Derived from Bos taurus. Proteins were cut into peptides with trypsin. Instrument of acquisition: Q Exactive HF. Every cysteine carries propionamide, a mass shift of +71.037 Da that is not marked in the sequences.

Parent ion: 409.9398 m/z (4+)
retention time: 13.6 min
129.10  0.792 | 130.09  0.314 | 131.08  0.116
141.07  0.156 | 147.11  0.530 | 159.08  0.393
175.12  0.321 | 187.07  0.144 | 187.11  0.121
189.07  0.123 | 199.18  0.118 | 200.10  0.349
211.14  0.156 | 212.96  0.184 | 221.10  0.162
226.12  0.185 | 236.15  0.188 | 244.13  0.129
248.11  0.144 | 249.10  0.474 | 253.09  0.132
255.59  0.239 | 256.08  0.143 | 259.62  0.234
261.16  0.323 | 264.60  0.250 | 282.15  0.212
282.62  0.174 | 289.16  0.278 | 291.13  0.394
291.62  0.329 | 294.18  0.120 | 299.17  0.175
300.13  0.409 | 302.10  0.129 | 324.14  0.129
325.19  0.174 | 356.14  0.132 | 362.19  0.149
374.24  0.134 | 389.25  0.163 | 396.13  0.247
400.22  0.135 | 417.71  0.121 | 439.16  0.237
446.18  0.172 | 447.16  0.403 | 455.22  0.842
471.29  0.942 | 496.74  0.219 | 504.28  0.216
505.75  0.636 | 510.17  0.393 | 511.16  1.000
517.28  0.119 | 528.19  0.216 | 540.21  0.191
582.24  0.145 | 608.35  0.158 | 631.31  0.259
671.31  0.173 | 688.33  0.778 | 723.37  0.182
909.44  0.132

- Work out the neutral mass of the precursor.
  First m/z − 1.00728, then × 4: 1635.730 Da.

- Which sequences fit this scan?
  QHM[Oxidation]DVTGEDHPLNK
How sure: 0.99

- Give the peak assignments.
  147.11 (y1+); 261.16 (y2+); 131.08 (y2++); 374.24 (y3+); 471.29 (y4+); 236.15 (y4++); 608.35 (y5+); 362.19 (y6++); 909.44 (y8+); 455.22 (y8++); 505.75 (y9++); 528.19 (b4+); 264.60 (b4++); 129.10 (y1-H2O+); 130.09 (y1-NH3+); 244.13 (y2-NH3+); 417.71 (y7-H2O++); 496.74 (y9-H2O++); 248.11 (b2-H2O+); 249.10 (b2-NH3+); 396.13 (b3-NH3+); 510.17 (b4-H2O+); 511.16 (b4-NH3+); 255.59 (b4-H2O++); 256.08 (b4-NH3++); 356.14 (b6-NH3++); 141.07 (int(TG-H2O)); 159.08 (int(TG)); 187.07 (int(GE)); 211.14 (int(PL)); 253.09 (int(DH)); 302.10 (int(GED)); 325.19 (int(PLN)); 439.16 (int(GEDH))

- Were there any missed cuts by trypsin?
  No site was missed.

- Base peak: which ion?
  For m/z 511.16, the assignment is b4-NH3+: the first 4 residues (QHMD), charge 1+ after loss of ammonia.